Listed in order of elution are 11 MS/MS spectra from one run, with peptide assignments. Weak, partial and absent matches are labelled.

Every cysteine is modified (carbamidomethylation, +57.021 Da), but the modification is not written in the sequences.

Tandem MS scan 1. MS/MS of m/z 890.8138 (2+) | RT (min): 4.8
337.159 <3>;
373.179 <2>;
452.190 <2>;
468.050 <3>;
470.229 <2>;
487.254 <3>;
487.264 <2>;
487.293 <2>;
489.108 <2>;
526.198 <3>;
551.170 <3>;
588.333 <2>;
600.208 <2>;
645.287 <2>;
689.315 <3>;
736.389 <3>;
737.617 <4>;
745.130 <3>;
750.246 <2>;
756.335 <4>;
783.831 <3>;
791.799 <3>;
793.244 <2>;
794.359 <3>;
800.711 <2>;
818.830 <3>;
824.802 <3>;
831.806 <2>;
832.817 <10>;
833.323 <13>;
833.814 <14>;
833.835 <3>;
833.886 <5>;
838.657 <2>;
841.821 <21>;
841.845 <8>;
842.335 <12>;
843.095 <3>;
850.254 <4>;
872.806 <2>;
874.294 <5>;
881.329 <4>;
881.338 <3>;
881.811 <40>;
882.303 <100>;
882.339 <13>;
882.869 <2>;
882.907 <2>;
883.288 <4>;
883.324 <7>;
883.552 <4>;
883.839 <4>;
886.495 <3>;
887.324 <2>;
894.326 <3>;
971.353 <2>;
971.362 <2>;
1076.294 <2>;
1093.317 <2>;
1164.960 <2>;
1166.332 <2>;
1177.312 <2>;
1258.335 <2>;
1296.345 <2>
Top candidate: QRS(+79.97)DQDS(+79.97)DSDQPSR
How sure: 0.45
Lower-ranked matches: QRS(+79.97)DQDSDS(+79.97)DQPSR [0.10]
The fragments leave the site open.
Labelled peaks (top candidate):
y4-NH3	470.229
y4	487.264
y6	689.315
b6-NH3	793.244
precursor-H3PO4++	841.821
precursor-H2O++	881.811
precursor-NH3++	882.303
y8	971.353

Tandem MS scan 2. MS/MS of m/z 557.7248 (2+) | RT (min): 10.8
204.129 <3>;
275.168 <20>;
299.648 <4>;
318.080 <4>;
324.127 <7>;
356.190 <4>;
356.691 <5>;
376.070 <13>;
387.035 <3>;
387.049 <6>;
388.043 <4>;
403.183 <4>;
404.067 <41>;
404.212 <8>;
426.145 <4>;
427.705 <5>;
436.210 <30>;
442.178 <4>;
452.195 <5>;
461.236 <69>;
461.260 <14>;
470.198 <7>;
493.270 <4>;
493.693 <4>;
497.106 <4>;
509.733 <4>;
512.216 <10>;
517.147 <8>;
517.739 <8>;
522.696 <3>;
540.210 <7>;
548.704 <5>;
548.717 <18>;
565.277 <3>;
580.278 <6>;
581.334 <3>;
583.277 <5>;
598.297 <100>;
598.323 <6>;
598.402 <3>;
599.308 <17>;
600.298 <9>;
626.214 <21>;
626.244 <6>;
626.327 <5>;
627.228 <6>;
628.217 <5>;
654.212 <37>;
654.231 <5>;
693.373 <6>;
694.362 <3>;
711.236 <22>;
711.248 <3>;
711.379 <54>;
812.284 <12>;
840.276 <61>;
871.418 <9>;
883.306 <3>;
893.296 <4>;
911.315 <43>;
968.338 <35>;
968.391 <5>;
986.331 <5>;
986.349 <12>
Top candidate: Y(+79.97)CLHGEAGK
How sure: 0.99
Modifications: phosphorylation on Y1
Calculated mass: 1113.4314 Da
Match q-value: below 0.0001
Source protein: Sister chromatid cohesion protein PDS5 homolog A (PDS5A, Q29RF7)
Species: Homo sapiens
Labelled peaks:
y3	275.168
y6++	299.648
y7++	356.190
a2	376.070
b2	404.067
y4	404.212
y8++	436.210
y5	461.236
b3	517.147
precursor-H2O++	548.717
y6-H2O	580.278
y6	598.297
a4	626.214
b4	654.212
y7-H2O	693.373
y7-NH3	694.362
b5	711.236
y7	711.379
a6	812.284
b6	840.276
y8	871.418
b7-H2O	893.296
b7	911.315
b8	968.338

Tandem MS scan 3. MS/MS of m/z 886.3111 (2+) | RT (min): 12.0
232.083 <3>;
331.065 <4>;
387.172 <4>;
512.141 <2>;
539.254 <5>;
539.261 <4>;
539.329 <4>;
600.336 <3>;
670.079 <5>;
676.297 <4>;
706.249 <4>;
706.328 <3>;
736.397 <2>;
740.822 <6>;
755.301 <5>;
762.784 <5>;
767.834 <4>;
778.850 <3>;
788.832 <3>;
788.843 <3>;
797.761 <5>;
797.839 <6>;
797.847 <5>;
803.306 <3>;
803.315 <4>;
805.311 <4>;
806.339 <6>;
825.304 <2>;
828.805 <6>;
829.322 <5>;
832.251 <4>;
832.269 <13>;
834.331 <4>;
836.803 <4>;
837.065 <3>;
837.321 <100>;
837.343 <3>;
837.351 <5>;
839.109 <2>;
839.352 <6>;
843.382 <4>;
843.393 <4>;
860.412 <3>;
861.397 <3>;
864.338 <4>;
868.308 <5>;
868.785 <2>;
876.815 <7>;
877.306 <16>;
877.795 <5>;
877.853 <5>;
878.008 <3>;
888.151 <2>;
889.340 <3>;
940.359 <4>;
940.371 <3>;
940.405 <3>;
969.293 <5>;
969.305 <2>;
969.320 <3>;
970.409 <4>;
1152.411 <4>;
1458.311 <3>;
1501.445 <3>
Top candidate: DRDY(+79.97)SDHPSGGSY(+79.97)R
How sure: 0.50
Lower-ranked matches: DRDY(+79.97)SDHPS(+79.97)GGSYR [0.30]
The fragments leave the site open.
Labelled peaks (top candidate):
y6	706.249
y7	803.306
y13++	828.805
b6	832.251
precursor-H3PO4++	837.321
precursor-H2O++	877.306
precursor-NH3++	877.795
y8	940.371
b7	969.305

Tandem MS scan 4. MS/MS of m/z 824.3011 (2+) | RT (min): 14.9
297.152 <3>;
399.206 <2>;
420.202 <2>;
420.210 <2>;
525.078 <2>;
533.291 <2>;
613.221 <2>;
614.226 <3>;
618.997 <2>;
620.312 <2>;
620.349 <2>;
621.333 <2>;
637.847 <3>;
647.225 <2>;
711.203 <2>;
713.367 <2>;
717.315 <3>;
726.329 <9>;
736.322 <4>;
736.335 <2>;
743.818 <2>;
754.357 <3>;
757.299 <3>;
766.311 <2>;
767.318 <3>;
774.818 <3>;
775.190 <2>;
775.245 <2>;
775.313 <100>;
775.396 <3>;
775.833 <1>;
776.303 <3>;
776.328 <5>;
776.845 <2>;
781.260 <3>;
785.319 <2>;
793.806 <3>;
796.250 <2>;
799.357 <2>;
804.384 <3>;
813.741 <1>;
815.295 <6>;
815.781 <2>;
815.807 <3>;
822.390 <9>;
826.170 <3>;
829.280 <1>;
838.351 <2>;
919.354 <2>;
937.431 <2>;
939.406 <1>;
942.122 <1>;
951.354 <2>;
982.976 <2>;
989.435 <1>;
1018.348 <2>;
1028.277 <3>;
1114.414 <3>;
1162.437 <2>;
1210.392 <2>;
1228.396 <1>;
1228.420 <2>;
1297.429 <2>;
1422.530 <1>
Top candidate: RY(+79.97)SGS(+79.97)DSDSISEGK
How sure: 0.55
Lower-ranked matches: RY(+79.97)S(+79.97)GSDSDSISEGK [0.20]; RYS(+79.97)GS(+79.97)DSDSISEGK [0.15]
The fragments leave the site open.
Source protein: Chromodomain-helicase-DNA-binding protein 1 (CHD1, O14646)
Species: Homo sapiens
Labelled peaks (top candidate):
y4	420.210
y5	533.291
b5-H3PO4	613.221
b5	711.203
precursor-H3PO4++	775.313
y8-H2O	804.384
precursor-H2O++	815.295
precursor-NH3++	815.781
y8	822.390
b8	1028.277
b10-H2O	1210.392
b10	1228.396
b11-H2O	1297.429

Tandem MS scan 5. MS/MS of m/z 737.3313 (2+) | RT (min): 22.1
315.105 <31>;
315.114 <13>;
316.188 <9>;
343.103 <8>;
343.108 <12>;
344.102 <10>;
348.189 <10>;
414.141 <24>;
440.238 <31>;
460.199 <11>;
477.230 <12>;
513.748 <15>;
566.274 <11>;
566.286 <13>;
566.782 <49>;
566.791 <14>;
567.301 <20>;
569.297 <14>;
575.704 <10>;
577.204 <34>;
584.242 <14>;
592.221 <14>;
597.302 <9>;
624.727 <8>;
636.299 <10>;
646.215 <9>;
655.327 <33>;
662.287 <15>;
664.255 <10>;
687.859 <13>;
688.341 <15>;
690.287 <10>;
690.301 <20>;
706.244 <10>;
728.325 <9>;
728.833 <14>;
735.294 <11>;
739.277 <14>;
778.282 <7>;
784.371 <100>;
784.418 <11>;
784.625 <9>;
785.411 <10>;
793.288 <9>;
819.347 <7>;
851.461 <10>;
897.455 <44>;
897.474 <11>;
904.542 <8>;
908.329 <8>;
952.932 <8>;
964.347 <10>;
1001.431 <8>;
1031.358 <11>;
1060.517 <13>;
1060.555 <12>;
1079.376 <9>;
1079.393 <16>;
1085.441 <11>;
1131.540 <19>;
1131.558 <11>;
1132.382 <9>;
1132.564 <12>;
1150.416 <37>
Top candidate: Y(+79.97)VAYIESQGAHR
How sure: 0.99
Modifications: phosphorylation on Y1
Calculated mass: 1472.6449 Da
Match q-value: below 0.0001
Source protein: Lysine-specific demethylase 4B (KDM4B, O94953)
Species: Homo sapiens
Labelled peaks:
a2	315.114
b2	343.108
b3	414.141
y4	440.238
y10++	566.286
y10++ 13C	566.791
b4	577.204
y6	655.327
precursor-H3PO4++	688.341
b5	690.287
precursor-H2O++	728.325
precursor-H2O++ 13C	728.833
y7	784.371
b6	819.347
y8	897.455
y9	1060.517
y10	1131.558
y10 13C	1132.564

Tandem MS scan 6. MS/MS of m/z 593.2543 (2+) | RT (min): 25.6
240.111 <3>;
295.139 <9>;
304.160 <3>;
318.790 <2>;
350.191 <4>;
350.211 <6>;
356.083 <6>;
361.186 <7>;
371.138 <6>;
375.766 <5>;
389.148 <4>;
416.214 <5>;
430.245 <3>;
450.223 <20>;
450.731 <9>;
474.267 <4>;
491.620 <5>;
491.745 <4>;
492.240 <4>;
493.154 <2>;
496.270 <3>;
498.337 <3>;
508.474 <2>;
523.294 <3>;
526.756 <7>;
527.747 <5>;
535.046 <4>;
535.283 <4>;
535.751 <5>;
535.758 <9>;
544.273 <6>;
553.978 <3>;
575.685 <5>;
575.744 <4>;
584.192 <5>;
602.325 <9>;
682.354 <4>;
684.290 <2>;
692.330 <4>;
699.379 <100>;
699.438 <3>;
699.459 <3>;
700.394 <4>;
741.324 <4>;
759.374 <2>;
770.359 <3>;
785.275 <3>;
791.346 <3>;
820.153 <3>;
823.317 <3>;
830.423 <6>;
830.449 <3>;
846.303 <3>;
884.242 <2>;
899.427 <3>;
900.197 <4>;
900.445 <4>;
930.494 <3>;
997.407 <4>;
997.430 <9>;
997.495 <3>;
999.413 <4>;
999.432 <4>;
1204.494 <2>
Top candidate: STS(+79.97)MPQLGER
How sure: 0.98
Modifications: phosphorylation on S3
Calculated mass: 1184.4897 Da
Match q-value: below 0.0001
Source protein: Phosphatidylcholine transfer protein (PCTP, Q9UKL6)
Species: Homo sapiens
Labelled peaks:
y2	304.160
y6++	350.191
b3	356.083
y3	361.186
b4-H3PO4	389.148
y8-H3PO4++	450.223
y4	474.267
precursor-H3PO4++	544.273
y5	602.325
y6-NH3	682.354
y6	699.379
y7	830.423
y8-H3PO4	899.427
y8	997.407

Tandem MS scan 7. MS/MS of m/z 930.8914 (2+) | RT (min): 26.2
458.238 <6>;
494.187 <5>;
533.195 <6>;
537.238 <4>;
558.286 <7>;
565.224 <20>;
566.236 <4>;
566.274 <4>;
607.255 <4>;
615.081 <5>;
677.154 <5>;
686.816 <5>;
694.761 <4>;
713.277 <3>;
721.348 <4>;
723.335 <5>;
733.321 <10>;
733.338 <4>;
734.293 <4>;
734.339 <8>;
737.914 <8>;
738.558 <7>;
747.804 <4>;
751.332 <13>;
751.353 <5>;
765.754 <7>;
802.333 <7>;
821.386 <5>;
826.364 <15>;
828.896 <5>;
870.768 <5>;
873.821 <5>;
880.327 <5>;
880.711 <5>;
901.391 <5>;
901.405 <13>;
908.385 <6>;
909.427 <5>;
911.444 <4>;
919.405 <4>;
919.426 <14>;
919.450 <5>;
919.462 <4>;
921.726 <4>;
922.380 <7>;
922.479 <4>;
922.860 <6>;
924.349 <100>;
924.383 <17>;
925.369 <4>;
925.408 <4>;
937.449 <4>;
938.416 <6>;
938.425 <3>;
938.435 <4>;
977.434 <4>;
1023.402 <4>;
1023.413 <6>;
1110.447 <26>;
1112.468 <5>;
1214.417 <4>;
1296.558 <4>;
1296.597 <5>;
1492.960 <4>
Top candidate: TDYNASVSVPDSS(+79.97)GPER
How sure: 0.50
Lower-ranked matches: TDYNASVSVPDS(+79.97)SGPER [0.35]
The fragments leave the site open.
Source protein: Heterogeneous nuclear ribonucleoprotein K (HNRNPK, P61978)
Species: Homo sapiens
Labelled peaks (top candidate):
y4	458.238
b4	494.187
b5	565.224
a7	723.335
b7-H2O	733.321
b7-NH3	734.293
b7	751.332
y8-H3PO4	826.364
b9-H2O	919.426
precursor-NH3++	922.380
y8	924.349
y9	1023.413
y10	1110.447
y12	1296.558

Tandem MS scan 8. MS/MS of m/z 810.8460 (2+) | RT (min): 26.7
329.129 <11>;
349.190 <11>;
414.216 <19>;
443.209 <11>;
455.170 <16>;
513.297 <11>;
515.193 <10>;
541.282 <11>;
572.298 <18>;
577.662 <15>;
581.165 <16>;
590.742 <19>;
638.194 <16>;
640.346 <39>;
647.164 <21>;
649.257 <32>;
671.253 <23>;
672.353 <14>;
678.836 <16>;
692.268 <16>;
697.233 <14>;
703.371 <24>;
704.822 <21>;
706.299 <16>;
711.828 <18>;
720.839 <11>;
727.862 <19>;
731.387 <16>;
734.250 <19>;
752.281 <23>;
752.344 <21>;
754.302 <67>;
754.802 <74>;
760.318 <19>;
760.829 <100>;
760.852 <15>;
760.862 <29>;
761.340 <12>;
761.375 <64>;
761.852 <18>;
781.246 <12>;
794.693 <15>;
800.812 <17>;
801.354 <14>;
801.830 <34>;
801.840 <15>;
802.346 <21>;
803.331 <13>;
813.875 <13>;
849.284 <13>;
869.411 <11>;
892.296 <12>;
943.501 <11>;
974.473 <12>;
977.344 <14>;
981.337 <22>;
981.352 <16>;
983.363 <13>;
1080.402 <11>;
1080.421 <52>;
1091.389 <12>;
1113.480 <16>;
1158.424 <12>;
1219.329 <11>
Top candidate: LPACVVDCGTGY(+79.97)TK
How sure: 0.75
Lower-ranked matches: LPACVVDCGT(+79.97)GYTK [0.05]; LPACVVDCGTGYT(+79.97)K [0.05]
The fragments leave the site open.
Source protein: Actin-related protein 3 (ACTR3, P61158)
Species: Homo sapiens
Labelled peaks (top candidate):
b5	541.282
b6	640.346
y5	649.257
y13++	754.302
y13++ 13C	754.802
precursor-H3PO4++	761.852
precursor-H2O++	801.840
precursor-H2O++ 13C	802.346
y7-NH3	849.284
y8	981.337
y9	1080.402

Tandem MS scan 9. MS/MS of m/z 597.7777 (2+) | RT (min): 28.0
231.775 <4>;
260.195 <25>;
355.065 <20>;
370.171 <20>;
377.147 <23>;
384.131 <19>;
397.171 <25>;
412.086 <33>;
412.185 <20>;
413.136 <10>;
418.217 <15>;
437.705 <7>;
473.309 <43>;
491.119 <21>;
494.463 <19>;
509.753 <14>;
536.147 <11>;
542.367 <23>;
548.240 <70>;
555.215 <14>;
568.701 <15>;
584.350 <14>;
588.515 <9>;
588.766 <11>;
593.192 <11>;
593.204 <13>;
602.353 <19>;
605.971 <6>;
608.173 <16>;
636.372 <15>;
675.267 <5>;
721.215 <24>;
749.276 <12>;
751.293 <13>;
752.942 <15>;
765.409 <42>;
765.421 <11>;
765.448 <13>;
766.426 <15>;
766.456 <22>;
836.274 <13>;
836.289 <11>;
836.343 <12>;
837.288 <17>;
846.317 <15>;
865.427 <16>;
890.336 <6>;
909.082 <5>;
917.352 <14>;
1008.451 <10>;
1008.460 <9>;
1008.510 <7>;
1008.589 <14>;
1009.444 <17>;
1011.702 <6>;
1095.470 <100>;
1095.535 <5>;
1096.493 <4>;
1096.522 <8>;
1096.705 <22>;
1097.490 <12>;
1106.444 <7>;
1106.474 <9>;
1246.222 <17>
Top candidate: VSY(+79.97)YENVIK
How sure: 0.98
Modifications: phosphorylation on Y3
Calculated mass: 1193.5370 Da
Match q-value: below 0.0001
Source protein: Tyrosine--tRNA ligase, cytoplasmic (YARS1, P54577)
Species: Homo sapiens
Labelled peaks:
y2	260.195
y4	473.309
internal-Y(+79.97)YE	536.147
y8++	548.240
y5-H2O	584.350
precursor-H2O++	588.766
b4	593.204
y5	602.353
y6	765.409
b6	836.289
b7-H2O	917.352
y7	1008.451
y8	1095.470

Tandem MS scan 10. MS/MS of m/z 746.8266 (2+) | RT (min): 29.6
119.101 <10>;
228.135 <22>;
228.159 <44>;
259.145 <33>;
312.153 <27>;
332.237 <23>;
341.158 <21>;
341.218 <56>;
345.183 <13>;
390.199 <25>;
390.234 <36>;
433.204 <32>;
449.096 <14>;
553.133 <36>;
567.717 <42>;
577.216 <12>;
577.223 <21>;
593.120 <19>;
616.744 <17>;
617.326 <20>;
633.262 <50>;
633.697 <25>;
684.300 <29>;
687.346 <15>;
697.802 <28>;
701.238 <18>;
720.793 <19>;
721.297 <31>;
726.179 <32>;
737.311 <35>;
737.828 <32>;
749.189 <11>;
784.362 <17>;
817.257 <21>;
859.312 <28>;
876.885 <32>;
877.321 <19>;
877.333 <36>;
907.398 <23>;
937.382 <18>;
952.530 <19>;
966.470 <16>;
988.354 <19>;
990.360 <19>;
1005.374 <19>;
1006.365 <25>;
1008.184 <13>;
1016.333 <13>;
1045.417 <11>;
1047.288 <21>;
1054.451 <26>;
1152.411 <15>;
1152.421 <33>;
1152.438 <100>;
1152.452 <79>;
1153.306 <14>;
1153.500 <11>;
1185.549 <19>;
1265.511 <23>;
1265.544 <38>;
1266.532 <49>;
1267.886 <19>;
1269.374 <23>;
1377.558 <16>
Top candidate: VQIFEY(+79.97)NENTR
How sure: 0.60
Lower-ranked matches: VQIFEYNENT(+79.97)R [0.30]
The fragments leave the site open.
Source protein: Nucleoporin SEH1 (SEH1L, Q96EE3)
Species: Homo sapiens
Labelled peaks (top candidate):
b2	228.135
y2-NH3	259.145
b3	341.218
internal-IFE	390.199
y8-H2O++	567.717
b5	617.326
y9++	633.262
precursor-H2O++	737.828
y6-NH3	859.312
y7-NH3	988.354
y7	1005.374
y8	1152.438
y9	1265.511

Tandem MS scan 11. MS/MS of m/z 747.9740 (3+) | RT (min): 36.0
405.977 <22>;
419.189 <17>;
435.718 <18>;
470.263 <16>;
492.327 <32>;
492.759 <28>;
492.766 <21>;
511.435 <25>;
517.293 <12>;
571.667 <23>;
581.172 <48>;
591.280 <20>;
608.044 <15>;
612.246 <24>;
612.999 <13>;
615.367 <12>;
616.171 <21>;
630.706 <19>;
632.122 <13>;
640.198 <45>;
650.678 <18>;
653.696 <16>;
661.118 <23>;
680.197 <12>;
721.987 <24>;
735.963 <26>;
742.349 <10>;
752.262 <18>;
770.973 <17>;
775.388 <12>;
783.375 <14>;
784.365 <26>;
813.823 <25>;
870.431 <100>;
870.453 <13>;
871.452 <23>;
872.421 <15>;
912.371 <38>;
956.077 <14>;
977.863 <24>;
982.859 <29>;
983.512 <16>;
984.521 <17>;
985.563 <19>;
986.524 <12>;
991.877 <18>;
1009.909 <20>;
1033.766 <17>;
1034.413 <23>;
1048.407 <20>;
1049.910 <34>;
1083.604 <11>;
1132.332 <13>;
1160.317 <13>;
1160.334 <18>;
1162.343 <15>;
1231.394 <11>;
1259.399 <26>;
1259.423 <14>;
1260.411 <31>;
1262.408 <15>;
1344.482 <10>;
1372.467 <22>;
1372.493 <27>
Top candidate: REDESY(+79.97)GY(+79.97)VLPNHMMLK
How sure: 0.85
Modifications: phosphorylation on Y6 and phosphorylation on Y8
Calculated mass: 2240.9037 Da
Source protein: Exosome complex component 10 (EXOSC10, Q01780)
Species: Homo sapiens
Labelled peaks:
y7++	435.718
b8-H2O++	571.667
y7	870.431
y14-H2O++	912.371
b15-H2O++	982.859
y8	983.512
y8 13C	984.521
b15++	991.877
y16-H2O++	1034.413
b16++	1048.407
a8	1132.332
b8	1160.334
b9	1259.399
b9 13C	1260.411
a10	1344.482
b10	1372.493

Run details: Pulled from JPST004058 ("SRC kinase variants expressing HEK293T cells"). The biological material was derived from Homo sapiens. Conditions of this sample: strain: HEK293T; material: cell lysate; extract: TiO2 phosphopeptide enrichment. Proteins were proteolysed with trypsin.